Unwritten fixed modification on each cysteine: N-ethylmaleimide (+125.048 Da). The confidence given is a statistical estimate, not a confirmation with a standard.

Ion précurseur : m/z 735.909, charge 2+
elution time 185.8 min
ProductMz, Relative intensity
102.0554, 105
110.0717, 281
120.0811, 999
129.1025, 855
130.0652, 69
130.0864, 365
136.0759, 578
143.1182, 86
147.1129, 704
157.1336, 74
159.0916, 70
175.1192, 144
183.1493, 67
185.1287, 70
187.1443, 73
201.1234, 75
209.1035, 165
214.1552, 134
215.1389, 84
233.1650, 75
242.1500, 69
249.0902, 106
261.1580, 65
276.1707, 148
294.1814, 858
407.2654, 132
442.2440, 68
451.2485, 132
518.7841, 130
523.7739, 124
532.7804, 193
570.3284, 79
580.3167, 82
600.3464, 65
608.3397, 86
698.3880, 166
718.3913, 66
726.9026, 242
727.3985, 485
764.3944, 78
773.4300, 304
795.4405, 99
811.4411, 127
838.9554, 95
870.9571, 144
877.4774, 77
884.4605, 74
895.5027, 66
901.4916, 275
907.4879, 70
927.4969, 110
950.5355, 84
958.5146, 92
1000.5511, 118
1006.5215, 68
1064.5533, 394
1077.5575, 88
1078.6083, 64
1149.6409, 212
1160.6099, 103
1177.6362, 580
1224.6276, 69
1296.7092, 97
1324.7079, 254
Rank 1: QLFRLDQYLFK
Assignment confidence: 99%
Modifications: none; Matched intensity: 73%; Bonds covered: 6 of 10; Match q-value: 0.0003; Protein: E3 SUMO-protein ligase RanBP2 (Nup358, A0A0B4K7J2); Taxon: Drosophila melanogaster; Measured neutral mass: 1469.803 Da
Ion assignments:
* 147.1129 = y1
* 294.1814 = y2
* 407.2654 = y3
* 570.3284 = y4
* 698.3880 = y5
* 242.1500 = b2
* 773.4300 = b6
* 901.4916 = b7
* 451.2485 = b7(2+)
* 1064.5533 = b8
* 532.7804 = b8(2+)
* 1177.6362 = b9
* 1324.7079 = b10
* 129.1025 = y1-H2O
* 130.0864 = y1-NH3
* 276.1707 = y2-H2O
* 884.4605 = b7-NH3
* 442.2440 = b7-H2O(2+)
* 523.7739 = b8-H2O(2+)
* 1160.6099 = b9-NH3
* 580.3167 = b9-H2O(2+)
* 214.1552 = a2
* 1149.6409 = a9
* 1296.7092 = a10
* 726.9026 = precursor-H2O(2+)
* 727.3985 = precursor-NH3(2+)
* 233.1650 = internal LF-CO
* 261.1580 = internal LF
* 120.0811 = imm(F)
* 136.0759 = imm(Y)

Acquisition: Derived from Drosophila melanogaster. Sample conditions: strain: S2R+; material: cells; genotype: control knockdown (lacZ dsRNA). The sample was digested using trypsin. Acquisition: HCD on Q Exactive Plus.